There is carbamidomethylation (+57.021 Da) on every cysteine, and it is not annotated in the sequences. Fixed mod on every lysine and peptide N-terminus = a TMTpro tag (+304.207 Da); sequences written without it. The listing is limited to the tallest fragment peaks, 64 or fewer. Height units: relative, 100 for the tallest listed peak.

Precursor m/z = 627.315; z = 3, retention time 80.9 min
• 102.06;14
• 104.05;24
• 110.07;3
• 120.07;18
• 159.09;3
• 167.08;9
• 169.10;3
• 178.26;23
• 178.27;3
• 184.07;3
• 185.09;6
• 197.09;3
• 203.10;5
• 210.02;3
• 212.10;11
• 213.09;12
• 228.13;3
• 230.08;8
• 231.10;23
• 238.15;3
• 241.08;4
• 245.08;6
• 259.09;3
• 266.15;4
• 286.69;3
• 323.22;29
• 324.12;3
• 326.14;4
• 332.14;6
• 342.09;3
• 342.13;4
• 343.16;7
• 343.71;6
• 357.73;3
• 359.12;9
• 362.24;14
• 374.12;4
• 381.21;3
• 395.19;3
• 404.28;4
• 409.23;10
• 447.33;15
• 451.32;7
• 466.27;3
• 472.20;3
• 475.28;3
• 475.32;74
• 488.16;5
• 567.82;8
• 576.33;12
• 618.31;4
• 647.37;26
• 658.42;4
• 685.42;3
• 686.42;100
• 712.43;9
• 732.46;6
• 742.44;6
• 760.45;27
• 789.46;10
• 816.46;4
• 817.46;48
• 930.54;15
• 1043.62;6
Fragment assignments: {"y1-H2O": 102.06, "imm. M": 104.05, "y1": 120.07, "int PN": 212.10, "int LN": 228.13, "int ND": 230.08, "y2-H2O": 231.10, "int EE-H2O": 241.08, "int DE": 245.08, "int EE": 259.09, "y3-H2O": 332.14, "int LND": 343.16, "int NDE": 359.12, "b1": 362.24, "int DEE": 374.12, "a2": 447.33, "int LNDE": 472.20, "b2": 475.32, "int NDEE": 488.16, "a4": 658.42, "b4": 686.42, "a5": 789.46, "b5": 817.46, "b6": 930.54, "b7": 1043.62}
Peptide call: GIPNMLLNDEETET
Chance of being right: 99%
Not ruled out: none
Modified residues: only the fixed ones
Formula: C73[13C]7H131N17[15N]2O30S
Calculated monoisotopic mass: 1878.9205 Da
Matched intensity: 61%
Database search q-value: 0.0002
Protein's organism: Mus musculus
Neutral mass: 1878.923 Da

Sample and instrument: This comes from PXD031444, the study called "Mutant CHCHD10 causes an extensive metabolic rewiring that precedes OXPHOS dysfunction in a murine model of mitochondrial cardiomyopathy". Species sampled: Mus musculus. Conditions of this sample: material: heart. For digestion, trypsin was used. Run on Orbitrap Fusion Lumos, fragmented with HCD.